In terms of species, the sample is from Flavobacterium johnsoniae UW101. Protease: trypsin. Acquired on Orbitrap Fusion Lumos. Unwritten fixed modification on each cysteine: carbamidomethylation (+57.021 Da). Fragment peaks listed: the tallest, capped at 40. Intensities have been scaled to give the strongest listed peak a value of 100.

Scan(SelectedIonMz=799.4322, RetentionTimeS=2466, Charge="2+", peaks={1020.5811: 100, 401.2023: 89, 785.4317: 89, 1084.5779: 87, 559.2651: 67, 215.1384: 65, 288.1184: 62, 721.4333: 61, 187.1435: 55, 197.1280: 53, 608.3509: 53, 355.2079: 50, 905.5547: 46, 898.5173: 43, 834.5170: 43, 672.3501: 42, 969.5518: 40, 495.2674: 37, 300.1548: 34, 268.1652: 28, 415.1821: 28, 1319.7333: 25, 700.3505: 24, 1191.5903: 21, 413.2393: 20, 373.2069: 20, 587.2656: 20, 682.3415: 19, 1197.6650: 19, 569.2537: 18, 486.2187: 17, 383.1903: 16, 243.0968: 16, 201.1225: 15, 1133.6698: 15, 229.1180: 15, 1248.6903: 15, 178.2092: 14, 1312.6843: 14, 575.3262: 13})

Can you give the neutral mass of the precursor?
Subtract 1.00728 from the m/z and multiply the result by 2: 1596.850 Da.

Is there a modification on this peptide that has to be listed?
Yes. To be listed: oxidation on M12.

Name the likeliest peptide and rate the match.
ITADIDAIILGM(+15.99)HAK
Conf.: secure, 99%

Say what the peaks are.
355.2079  y3
559.2651  y5
672.3501  y6
785.4317  y7
898.5173  y8
969.5518  y9
1084.5779  y10
1197.6650  y11
1312.6843  y12
215.1384  b2
401.2023  b4
700.3505  b7
201.1225  y2-NH3
495.2674  y5-CH4SO
608.3509  y6-CH4SO
721.4333  y7-CH4SO
834.5170  y8-CH4SO
905.5547  y9-CH4SO
1020.5811  y10-CH4SO
1133.6698  y11-CH4SO
1248.6903  y12-CH4SO
1319.7333  y13-CH4SO
197.1280  b2-H2O
268.1652  b3-H2O
383.1903  b4-H2O
682.3415  b7-H2O
187.1435  a2
373.2069  a4
229.1180  int. DI
288.1184  int. TAD
300.1548  int. ADI
413.2393  int. IDAI
415.1821  int. ADID

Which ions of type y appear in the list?
y3, y5, y6, y7, y8, y9, y10, y11 and y12.